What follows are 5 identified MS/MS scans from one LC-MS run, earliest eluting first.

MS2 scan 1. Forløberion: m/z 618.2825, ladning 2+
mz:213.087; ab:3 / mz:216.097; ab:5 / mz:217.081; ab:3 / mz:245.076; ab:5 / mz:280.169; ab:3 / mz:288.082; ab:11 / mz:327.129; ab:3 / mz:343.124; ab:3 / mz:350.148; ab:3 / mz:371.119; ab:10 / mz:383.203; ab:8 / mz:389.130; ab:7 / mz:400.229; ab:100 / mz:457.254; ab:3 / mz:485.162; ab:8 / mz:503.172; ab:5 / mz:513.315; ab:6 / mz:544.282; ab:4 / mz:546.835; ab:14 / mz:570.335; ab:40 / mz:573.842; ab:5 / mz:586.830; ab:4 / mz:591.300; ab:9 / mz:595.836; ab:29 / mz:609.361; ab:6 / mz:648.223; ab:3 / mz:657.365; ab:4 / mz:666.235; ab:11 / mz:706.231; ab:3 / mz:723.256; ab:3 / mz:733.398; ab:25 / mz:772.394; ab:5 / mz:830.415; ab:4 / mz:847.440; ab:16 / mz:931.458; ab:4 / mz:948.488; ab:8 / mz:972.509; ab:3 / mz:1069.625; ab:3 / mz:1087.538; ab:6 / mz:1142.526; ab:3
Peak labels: 400.229 -> y3 | 513.315 -> y4 | 570.335 -> y5 | 733.398 -> y6 | 847.440 -> y7 | 948.488 -> y8 | 288.082 -> b2 | 389.130 -> b3 | 503.172 -> b4 | 666.235 -> b5 | 723.256 -> b6 | 383.203 -> y3-NH3 | 830.415 -> y7-NH3 | 931.458 -> y8-NH3 | 371.119 -> b3-H2O | 485.162 -> b4-H2O | 648.223 -> b5-H2O | 706.231 -> b6-NH3 | 216.097 -> int. TN
Sequence: [Carbamyl]-DETNYGIPQR 99%
Mods: carbamylation on the N-terminus
Error: -6.0 ppm
Bonds covered: 6 of 9
Neutral mass: 1234.550 Da

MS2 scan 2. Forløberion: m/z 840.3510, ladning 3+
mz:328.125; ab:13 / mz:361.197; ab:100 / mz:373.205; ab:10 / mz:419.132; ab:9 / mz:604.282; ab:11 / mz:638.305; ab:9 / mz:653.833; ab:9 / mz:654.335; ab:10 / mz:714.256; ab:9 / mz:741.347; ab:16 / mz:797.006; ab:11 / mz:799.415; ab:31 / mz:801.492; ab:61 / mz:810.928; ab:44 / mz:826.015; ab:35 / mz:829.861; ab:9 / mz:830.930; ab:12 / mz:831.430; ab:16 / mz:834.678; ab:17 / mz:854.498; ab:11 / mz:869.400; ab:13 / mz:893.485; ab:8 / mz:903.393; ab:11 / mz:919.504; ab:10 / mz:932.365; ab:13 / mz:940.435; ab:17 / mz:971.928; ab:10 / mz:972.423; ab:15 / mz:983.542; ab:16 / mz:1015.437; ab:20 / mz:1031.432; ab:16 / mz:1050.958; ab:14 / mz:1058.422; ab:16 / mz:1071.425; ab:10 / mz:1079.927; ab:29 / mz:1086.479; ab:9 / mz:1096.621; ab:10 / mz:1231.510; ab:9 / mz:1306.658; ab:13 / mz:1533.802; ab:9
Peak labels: 361.197 -> y2 | 604.282 -> y4 | 741.347 -> y5 | 869.400 -> y6 | 940.435 -> y7 | 1231.510 -> y9 | 829.861 -> y13++ | 903.393 -> y14++ | 971.928 -> y15++ | 1015.437 -> y16++ | 1050.958 -> y17++ | 1086.479 -> y18++ | 797.006 -> y20+++ | 419.132 -> b4 | 714.256 -> b7 | 932.365 -> b9 | 1031.432 -> b10 | 1079.927 -> b19++ | 834.678 -> prec-NH3+++ | 972.423 -> y15++ 13C
Sequence: [Carbamyl]-SGC[Carbamidomethyl]AASHFAVQEC[Carbamidomethyl]MAQHQDWR 99%
Mods: carbamylation on the N-terminus, carbamidomethylation on C3 and carbamidomethylation on C13
Error: -0.5 ppm
Bonds covered: 15 of 20
Neutral mass: 2518.031 Da

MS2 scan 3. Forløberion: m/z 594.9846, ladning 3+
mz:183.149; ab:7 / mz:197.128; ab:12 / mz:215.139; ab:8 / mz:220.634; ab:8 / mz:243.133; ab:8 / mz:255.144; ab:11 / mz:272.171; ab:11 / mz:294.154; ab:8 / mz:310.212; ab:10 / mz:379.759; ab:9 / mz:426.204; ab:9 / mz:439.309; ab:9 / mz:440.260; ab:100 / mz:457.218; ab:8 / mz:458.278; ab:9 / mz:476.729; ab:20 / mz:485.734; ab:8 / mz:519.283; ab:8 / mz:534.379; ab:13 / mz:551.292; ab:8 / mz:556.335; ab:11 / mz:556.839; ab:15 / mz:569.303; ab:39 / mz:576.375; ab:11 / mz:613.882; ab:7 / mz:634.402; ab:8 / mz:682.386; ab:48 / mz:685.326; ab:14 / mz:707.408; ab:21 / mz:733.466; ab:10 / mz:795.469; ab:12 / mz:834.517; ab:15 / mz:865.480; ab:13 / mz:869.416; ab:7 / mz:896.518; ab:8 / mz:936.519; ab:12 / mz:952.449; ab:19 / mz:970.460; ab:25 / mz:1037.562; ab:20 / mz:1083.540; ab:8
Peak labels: 272.171 -> y2 | 440.260 -> y4 | 220.634 -> y4++ | 569.303 -> y5 | 682.386 -> y6 | 795.469 -> y7 | 896.518 -> y8 | 294.154 -> b2 | 457.218 -> b3 | 685.326 -> b5 | 255.144 -> y2-NH3 | 869.416 -> b7-H2O | 970.460 -> b8-H2O | 485.734 -> b8-H2O++ | 1083.540 -> b9-H2O | 197.128 -> int. TL-H2O | 215.139 -> int. TL | 243.133 -> int. IE
Sequence: [Carbamyl]-IHYLDTTTLIEPAPR 99%
Mods: carbamylation on the N-terminus
Error: +0.4 ppm
Bonds covered: 9 of 14
Neutral mass: 1781.932 Da

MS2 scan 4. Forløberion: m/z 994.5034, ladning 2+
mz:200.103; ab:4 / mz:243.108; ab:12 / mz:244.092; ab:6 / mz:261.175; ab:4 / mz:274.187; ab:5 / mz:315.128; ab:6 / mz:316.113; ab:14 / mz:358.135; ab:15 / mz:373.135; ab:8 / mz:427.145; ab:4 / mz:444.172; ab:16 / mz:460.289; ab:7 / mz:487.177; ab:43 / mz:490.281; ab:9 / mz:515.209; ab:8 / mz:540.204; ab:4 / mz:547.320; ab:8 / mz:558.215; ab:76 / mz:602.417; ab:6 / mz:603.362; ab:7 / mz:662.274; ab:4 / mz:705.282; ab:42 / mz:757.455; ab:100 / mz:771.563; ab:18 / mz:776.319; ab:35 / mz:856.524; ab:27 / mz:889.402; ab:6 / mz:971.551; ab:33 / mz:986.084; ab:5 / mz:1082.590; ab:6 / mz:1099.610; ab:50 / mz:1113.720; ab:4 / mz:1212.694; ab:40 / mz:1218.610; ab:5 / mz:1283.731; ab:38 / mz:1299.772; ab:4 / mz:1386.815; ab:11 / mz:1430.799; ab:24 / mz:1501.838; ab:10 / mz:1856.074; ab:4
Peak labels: 274.187 -> y2 | 460.289 -> y4 | 547.320 -> y5 | 757.455 -> y7 | 856.524 -> y8 | 971.551 -> y9 | 1099.610 -> y10 | 1212.694 -> y11 | 1283.731 -> y12 | 1430.799 -> y13 | 1501.838 -> y14 | 243.108 -> b2 | 358.135 -> b3 | 487.177 -> b4 | 558.215 -> b5 | 705.282 -> b6 | 776.319 -> b7 | 889.402 -> b8 | 1082.590 -> y10-NH3 | 540.204 -> b5-H2O | 244.092 -> int. QD | 316.113 -> int. DEA | 373.135 -> int. QDE | 444.172 -> int. QDEA
Sequence: [Carbamyl]-AQDEAFALQDVPLSSVVR 99%
Mods: carbamylation on the N-terminus
Error: -4.4 ppm
Bonds covered: 13 of 17
Neutral mass: 1986.992 Da

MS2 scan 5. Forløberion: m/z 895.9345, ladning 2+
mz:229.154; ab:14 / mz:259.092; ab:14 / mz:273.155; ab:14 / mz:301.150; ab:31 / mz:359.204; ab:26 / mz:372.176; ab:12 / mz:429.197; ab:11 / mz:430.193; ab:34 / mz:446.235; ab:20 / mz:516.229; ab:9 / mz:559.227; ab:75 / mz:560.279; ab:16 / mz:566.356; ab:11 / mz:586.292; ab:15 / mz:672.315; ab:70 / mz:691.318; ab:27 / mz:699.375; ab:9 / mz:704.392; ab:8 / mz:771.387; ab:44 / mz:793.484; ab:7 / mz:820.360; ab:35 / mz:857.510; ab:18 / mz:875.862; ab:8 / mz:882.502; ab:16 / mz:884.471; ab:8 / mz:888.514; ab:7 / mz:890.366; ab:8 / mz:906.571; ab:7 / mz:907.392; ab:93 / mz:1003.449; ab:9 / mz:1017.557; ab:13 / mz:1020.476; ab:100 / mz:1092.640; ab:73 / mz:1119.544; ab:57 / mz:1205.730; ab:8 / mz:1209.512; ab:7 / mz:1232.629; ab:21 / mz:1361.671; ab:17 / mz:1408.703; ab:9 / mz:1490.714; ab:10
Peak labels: 359.204 -> y3 | 446.235 -> y4 | 560.279 -> y5 | 691.318 -> y6 | 820.360 -> y7 | 907.392 -> y8 | 1020.476 -> y9 | 1119.544 -> y10 | 1232.629 -> y11 | 1361.671 -> y12 | 1490.714 -> y13 | 301.150 -> b3 | 430.193 -> b4 | 672.315 -> b6 | 771.387 -> b7 | 884.471 -> b8 | 890.366 -> y8-NH3 | 1003.449 -> y9-NH3 | 273.155 -> a3 | 259.092 -> int. EE | 372.176 -> int. LEE | 429.197 -> int. GLEE
Sequence: [Carbamyl]-SGLEELVLSEMNSPSR 99%
Mods: carbamylation on the N-terminus
Error: +1.6 ppm
Bonds covered: 11 of 15
Neutral mass: 1789.854 Da

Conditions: Sample source (organism): Homo sapiens. The sample: strain: BT-474; material: cultured breast cancer cells; extract: full proteome, hydrophilic strong anion exchange fractionation; fraction: 12. Proteolysis: trypsin. Fragmentation used: HCD.